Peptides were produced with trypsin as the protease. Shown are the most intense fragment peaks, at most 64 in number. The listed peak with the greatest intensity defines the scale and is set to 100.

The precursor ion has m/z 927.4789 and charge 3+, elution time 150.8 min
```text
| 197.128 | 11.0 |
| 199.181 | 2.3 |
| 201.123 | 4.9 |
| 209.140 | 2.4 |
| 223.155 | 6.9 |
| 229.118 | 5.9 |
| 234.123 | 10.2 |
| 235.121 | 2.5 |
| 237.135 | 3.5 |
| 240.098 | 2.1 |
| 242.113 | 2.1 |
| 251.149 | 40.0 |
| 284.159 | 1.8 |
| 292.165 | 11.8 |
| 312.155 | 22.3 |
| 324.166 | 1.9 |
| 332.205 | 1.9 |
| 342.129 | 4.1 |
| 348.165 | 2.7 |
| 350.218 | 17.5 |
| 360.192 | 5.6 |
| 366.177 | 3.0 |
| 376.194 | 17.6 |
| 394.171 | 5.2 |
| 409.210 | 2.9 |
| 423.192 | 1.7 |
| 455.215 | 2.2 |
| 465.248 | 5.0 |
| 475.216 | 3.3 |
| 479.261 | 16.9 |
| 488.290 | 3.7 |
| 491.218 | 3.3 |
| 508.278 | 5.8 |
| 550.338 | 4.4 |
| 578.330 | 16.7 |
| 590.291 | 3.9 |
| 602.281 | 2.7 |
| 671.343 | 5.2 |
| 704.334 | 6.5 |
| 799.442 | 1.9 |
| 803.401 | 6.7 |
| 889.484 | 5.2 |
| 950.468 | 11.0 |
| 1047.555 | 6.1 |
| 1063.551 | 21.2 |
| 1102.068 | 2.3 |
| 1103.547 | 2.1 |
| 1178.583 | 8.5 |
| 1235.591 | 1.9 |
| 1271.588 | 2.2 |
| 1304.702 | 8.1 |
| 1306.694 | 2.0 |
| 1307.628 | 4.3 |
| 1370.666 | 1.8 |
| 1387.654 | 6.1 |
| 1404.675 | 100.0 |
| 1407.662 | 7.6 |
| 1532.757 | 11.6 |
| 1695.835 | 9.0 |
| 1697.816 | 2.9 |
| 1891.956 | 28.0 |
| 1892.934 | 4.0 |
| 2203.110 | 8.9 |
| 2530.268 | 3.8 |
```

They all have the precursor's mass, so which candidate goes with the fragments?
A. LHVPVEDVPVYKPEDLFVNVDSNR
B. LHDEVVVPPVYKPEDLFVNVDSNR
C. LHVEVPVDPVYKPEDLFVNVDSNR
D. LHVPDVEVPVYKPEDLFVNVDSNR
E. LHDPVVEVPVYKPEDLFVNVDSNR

Candidate C, LHVEVPVDPVYKPEDLFVNVDSNR.

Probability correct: 99%
Fragment annotation:
197.128,VP internal
201.123,VE-CO internal
209.140,HV-CO internal
223.155,a2
229.118,VE internal
237.135,HV internal
251.149,b2
292.165,YK internal
312.155,PVD internal
332.205,b3-H2O
342.129,PED internal
348.165,HVE-H2O internal
350.218,b3
360.192,PVY internal
366.177,HVE internal
376.194,y3
409.210,PVDP internal
455.215,PEDL internal
465.248,HVEV internal
475.216,DPVY internal
479.261,b4
488.290,PVYK internal
491.218,y4
508.278,PVDPV internal
550.338,a5
578.330,b5
590.291,y5
602.281,PEDLF internal
671.343,PVDPVY internal
704.334,y6
803.401,y7
889.484,b8
950.468,y8
1063.551,y9
1102.068,y19^2
1178.583,y10
1307.628,y11
1387.654,y12-NH3
1404.675,y12
1532.757,y13
1695.835,y14
1891.956,y16
2203.110,y19
2530.268,y22